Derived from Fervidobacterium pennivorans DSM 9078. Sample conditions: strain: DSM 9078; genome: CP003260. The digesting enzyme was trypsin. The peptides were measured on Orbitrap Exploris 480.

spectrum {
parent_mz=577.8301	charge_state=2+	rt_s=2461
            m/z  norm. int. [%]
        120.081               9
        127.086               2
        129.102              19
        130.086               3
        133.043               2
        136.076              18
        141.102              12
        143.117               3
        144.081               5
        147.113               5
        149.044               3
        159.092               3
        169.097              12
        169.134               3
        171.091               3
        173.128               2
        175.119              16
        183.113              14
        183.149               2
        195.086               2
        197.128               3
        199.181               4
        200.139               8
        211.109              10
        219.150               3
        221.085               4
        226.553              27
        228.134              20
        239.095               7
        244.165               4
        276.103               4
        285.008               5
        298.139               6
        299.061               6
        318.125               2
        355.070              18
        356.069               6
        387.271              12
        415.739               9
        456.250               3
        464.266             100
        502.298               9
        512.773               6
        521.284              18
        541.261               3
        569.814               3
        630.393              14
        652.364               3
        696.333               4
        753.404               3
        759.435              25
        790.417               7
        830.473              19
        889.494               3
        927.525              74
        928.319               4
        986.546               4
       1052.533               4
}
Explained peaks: 175.119 is y1, 387.271 is y3, 502.298 is y4, 630.393 is y5, 759.435 is y6, 830.473 is y7, 415.739 is y7²⁺, 927.525 is y8, 464.266 is y8²⁺, 521.284 is y9²⁺, 228.134 is b2, 512.773 is y9-NH3²⁺, 211.109 is b2-NH3, 200.139 is a2, 141.102 is internal PA-CO, 169.097 is internal PA, 298.139 is internal PAE, 541.261 is internal PAEKD
Leading candidate: INPAEKDLVR - near certain, 99%
PTMs: none
Monoisotopic mass: 1153.6455 Da
Precursor mass error: +0.1 ppm
Explained intensity: 62%
Backbone bonds with an ion: 8 of 9
Protein match: Theronine dehydrogenase-like Zn-dependent dehydrogenase (Ferpe_1637, H9UDV2)
Position in protein: 225-234
Termini: one end was not made by the enzyme
Order taken from the database: L8-V9